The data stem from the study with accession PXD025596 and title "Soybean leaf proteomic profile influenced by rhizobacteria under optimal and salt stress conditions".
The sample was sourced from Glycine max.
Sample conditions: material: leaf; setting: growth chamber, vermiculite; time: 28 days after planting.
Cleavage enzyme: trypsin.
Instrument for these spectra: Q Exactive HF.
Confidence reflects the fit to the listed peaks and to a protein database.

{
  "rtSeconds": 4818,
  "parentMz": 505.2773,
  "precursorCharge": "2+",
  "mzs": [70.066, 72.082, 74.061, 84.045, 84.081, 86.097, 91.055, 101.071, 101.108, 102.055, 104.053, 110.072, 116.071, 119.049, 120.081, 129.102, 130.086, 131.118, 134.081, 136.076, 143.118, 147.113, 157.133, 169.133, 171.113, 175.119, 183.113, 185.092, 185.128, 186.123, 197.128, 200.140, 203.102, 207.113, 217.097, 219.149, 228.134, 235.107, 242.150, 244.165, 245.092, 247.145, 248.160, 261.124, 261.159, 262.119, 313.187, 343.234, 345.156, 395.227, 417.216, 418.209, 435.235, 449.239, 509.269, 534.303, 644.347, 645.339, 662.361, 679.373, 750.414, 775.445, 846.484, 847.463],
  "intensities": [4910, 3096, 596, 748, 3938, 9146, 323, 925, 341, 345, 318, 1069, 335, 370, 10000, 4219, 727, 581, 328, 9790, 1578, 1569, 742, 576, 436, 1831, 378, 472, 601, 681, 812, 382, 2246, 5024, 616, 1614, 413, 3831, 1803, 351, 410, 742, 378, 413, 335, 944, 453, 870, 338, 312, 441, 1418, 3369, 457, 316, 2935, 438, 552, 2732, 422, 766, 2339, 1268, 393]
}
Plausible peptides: {"YALQVPYR": 0.99}
PTMs: none
Monoisotopic mass: 1008.5393 Da
Mass error: +0.8 ppm
Intensity explained: 60%
Backbone bonds with an ion: 6 of 7
Annotation:
175.12  y1 +R
435.24  y3 +PY
534.30  y4 +V
662.36  y5 +Q
775.45  y6 +L
846.48  y7 +A
235.11  b2 +YA
418.21  y3-17
645.34  y5-17
217.10  b2-18
207.11  a2
157.13  internal AL-28
169.13  internal VP-28
185.13  internal AL
197.13  internal VP
200.14  internal QV-28
228.13  internal QV
242.15  internal LQ
261.12  internal PY
313.19  internal ALQ
70.07  imm. P
72.08  imm. V
84.05  imm. Q-17
86.10  imm. L/I
101.07  imm. Q
136.08  imm. Y
Probable second peptide in the scan: FNAGLNFTK, charge 2, m/z 506.26; its peaks: y1 147.11, y2 248.16, b2 262.12, y3 395.23, y4 509.27, y6 679.37, y7 750.41